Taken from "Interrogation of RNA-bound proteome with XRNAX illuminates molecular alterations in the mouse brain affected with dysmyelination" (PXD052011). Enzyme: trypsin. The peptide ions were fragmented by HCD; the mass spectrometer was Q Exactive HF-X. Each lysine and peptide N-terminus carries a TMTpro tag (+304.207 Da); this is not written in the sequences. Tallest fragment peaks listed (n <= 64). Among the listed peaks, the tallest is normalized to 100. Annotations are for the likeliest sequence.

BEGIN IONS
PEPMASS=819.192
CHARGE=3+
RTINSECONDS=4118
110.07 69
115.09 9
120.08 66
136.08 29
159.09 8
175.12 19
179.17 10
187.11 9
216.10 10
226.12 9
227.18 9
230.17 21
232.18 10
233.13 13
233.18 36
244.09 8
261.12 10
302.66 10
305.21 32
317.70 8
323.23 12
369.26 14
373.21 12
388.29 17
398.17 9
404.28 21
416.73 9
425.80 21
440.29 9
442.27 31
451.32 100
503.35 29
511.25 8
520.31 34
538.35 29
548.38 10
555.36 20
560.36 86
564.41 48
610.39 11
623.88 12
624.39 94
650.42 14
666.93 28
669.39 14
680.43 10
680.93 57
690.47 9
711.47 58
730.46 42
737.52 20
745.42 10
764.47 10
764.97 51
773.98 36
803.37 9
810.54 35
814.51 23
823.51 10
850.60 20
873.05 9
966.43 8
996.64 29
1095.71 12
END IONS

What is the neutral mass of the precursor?
(m/z − 1.00728) × 3 = 2454.554 Da.

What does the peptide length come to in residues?
It has 14 residues.

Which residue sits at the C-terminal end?
Lysine (K).

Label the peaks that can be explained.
{"451.32": "y1 +K", "564.41": "y2 +I", "711.47": "y3 +F", "810.54": "y4 +V", "996.64": "y6 +SV", "1095.71": "y7 +V", "737.52": "b1 +K", "369.26": "b1²⁺", "850.60": "b2 +I", "425.80": "b2²⁺", "560.36": "b5²⁺ +PGD", "624.39": "b6²⁺ +Q", "680.93": "b7²⁺ +I", "730.46": "b8²⁺ +V", "773.98": "b9²⁺ +S", "823.51": "b10²⁺ +V", "873.05": "b11²⁺ +V", "764.97": "b9-H2O²⁺", "814.51": "b10-H2O²⁺", "187.11": "internal VS", "216.10": "internal DQ-CO", "244.09": "internal DQ", "398.17": "internal PGDQ", "511.25": "internal PGDQI", "120.08": "Imm-F", "305.21": "whole tag"}

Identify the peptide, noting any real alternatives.
KIPGDQIVSVVFIK, probability 99%